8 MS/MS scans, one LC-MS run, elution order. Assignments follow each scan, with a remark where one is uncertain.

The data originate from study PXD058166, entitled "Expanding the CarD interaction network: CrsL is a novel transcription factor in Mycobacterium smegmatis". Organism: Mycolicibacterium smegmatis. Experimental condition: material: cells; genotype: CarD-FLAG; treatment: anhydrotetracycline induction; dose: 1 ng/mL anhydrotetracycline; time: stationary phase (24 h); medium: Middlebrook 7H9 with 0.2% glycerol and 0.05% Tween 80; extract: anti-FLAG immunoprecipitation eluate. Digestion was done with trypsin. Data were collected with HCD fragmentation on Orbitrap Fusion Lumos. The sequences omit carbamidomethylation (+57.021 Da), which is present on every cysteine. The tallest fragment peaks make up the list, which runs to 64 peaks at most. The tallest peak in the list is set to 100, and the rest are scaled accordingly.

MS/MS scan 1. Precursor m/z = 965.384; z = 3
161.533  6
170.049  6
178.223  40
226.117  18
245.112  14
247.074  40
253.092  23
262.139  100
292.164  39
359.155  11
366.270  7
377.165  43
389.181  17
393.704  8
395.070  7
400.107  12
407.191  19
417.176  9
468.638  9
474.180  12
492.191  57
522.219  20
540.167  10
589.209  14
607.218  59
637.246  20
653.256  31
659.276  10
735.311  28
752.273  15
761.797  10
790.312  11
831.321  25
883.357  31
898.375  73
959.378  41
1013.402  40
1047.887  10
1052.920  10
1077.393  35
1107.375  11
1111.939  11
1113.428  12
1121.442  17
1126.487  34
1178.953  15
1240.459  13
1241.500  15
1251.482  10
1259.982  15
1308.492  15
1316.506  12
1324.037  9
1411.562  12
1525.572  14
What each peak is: -
Interpretation: unknown

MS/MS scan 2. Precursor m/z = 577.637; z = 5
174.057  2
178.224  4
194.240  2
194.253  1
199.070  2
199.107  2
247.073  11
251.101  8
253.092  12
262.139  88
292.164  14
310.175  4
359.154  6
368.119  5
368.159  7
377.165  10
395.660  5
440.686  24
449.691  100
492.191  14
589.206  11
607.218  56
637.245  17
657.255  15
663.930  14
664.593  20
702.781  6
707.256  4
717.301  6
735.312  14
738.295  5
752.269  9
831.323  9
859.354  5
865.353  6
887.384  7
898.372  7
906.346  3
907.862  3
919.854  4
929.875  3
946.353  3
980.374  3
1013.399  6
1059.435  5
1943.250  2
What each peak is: -
Interpretation: no reliable match

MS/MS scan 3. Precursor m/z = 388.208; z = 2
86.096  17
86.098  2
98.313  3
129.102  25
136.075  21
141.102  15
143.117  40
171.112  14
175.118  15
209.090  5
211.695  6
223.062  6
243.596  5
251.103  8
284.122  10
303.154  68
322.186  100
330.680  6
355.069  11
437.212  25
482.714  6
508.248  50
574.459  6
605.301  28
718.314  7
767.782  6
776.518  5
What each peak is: a2 = 143.12 | b2 = 171.11 | y1 = 175.12 | int PAD = 284.12 | y5^2 = 303.15 | y2 = 322.19 | y3 = 437.21 | y4 = 508.25 | y5 = 605.30
Interpretation: VAPADFR (prob. 90%)
Molecular formula: C35H54N10O10 | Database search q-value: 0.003

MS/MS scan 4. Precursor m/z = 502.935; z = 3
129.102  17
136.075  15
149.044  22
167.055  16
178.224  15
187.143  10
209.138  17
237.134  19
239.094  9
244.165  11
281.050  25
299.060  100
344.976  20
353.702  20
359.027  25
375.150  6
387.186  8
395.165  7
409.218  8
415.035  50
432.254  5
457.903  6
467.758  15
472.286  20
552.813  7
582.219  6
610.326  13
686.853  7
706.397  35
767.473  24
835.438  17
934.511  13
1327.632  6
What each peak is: -
Interpretation: unknown

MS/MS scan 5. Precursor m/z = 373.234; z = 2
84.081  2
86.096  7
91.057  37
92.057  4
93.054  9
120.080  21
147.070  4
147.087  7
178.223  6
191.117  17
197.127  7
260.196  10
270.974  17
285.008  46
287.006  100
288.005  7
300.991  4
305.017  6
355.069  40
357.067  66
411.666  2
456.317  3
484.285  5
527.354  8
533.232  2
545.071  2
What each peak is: immonium K-NH3 = 84.08 | immonium L/I = 86.10 | immonium F = 120.08 | a2 = 191.12 | y2 = 260.20 | y4 = 456.32 | y5 = 527.35
Interpretation: AFAPVLK (prob. 60%)

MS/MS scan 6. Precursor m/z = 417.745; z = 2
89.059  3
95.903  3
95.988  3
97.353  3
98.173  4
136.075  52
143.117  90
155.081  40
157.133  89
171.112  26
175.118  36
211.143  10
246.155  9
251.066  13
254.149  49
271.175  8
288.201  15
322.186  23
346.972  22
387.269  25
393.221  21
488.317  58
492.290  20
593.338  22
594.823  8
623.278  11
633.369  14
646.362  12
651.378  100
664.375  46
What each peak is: a2 = 143.12 | b2 = 171.11 | y1 = 175.12 | y2 = 246.16 | y3 = 393.22 | y4 = 492.29 | y5 = 593.34 | y6-H2O = 646.36 | y6 = 664.38
Interpretation: GIATVFAR (prob. 98%)
Molecular formula: C38H63N11O10 | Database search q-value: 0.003

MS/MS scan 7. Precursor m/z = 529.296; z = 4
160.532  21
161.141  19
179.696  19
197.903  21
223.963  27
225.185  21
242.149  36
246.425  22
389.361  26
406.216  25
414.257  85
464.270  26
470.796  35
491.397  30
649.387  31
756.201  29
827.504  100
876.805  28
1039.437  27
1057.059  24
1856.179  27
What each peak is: y7^2 = 414.26 | y8^2 = 470.80 | y7 = 827.50
Interpretation: EKAIAFAEENAIPINVTKR (prob. 60%)

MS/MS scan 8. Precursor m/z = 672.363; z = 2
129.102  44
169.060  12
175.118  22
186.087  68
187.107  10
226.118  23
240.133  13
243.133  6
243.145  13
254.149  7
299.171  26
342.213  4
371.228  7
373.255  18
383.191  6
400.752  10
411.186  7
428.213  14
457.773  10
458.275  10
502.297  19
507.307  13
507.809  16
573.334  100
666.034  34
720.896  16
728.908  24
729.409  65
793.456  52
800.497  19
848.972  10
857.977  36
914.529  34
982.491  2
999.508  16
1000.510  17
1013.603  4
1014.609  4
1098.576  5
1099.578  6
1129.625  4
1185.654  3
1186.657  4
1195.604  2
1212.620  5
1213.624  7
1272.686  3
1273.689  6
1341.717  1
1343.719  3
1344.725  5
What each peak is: -
Interpretation: unassigned
Several fragments fit a peptide of similar m/z: ANLEKLASGDVNKVAEVVR [z=3] - y1 = 175.12 | b2 = 186.09 | b3 = 299.17 | y3 = 373.26 | b4 = 428.21 | y4 = 502.30 | y5 = 573.33 | y7 = 800.50 | b10 = 999.51 | b11 = 1098.58 | y11 = 1185.65 | b12 = 1212.62 | y12 = 1272.69 | y13 = 1343.72